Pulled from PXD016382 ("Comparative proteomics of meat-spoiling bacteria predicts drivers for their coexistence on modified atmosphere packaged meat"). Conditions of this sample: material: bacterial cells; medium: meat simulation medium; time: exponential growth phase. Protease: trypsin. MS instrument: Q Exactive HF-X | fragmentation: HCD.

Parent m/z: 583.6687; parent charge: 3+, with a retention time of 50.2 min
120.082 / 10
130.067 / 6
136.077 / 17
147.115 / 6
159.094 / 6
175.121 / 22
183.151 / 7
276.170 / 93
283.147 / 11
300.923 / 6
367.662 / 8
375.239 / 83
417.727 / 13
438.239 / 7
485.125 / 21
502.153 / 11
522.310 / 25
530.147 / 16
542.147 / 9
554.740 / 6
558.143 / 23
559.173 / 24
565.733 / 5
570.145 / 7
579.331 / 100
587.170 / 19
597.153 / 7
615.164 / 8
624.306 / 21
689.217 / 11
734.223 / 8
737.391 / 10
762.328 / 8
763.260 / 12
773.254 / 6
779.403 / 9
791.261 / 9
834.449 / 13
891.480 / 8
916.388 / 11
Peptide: GAIFHIAHLVSVEEVK
Estimated confidence: 60%
Competing matches: something unlisted (prob. 40%)
Observed mass: 1747.984 Da
Ions assigned:
120.082 / 10 immonium F
130.067 / 6 unassigned
136.077 / 17 unassigned
147.115 / 6 y(1)
159.094 / 6 unassigned
175.121 / 22 unassigned
183.151 / 7 unassigned
276.170 / 93 unassigned
283.147 / 11 unassigned
300.923 / 6 unassigned
367.662 / 8 unassigned
375.239 / 83 unassigned
417.727 / 13 unassigned
438.239 / 7 unassigned
485.125 / 21 unassigned
502.153 / 11 unassigned
522.310 / 25 unassigned
530.147 / 16 unassigned
542.147 / 9 unassigned
554.740 / 6 unassigned
558.143 / 23 unassigned
559.173 / 24 unassigned
565.733 / 5 unassigned
570.145 / 7 unassigned
579.331 / 100 unassigned
587.170 / 19 unassigned
597.153 / 7 unassigned
615.164 / 8 unassigned
624.306 / 21 unassigned
689.217 / 11 unassigned
734.223 / 8 unassigned
737.391 / 10 unassigned
762.328 / 8 unassigned
763.260 / 12 unassigned
773.254 / 6 unassigned
779.403 / 9 unassigned
791.261 / 9 unassigned
834.449 / 13 unassigned
891.480 / 8 unassigned
916.388 / 11 unassigned